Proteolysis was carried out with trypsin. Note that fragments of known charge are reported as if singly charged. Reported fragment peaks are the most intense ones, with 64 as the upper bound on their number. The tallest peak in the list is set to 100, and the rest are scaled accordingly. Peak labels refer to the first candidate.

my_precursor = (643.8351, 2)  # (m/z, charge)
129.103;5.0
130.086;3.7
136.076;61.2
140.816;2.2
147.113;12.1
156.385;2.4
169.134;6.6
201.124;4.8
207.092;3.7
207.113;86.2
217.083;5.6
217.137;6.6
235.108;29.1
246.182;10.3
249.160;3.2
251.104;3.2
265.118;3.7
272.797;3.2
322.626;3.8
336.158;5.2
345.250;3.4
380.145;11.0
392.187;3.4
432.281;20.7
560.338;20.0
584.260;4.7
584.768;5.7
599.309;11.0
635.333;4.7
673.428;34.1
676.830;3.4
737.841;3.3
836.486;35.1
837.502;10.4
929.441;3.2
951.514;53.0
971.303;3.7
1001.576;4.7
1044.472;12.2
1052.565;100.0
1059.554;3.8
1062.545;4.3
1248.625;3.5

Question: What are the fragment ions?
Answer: 129.10 is y1-H2O | 130.09 is y1-NH3 | 136.08 is imm(Y) | 147.11 is y1 | 207.11 is a2 | 217.08 is int TD | 235.11 is b2 | 246.18 is y2 | 265.12 is int YT | 336.16 is b3 | 345.25 is y3 | 380.15 is int YTD | 432.28 is y4 | 560.34 is y5 | 599.31 is y10-H2O 2+ | 673.43 is y6 | 836.49 is y7 | 951.51 is y8 | 1052.57 is y9

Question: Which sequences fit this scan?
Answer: {"AYTDYLQSVVK": "almost certain"}

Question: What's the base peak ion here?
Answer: That's y9 at m/z 1052.565, in other words the last 9 residues (TDYLQSVVK), charge 1+.

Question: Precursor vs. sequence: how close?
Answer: Referenced to the computed m/z of 643.8350, the error is +0.2 ppm.

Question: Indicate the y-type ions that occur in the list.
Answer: y1, y2, y3, y4, y5, y6, y7, y8 and y9.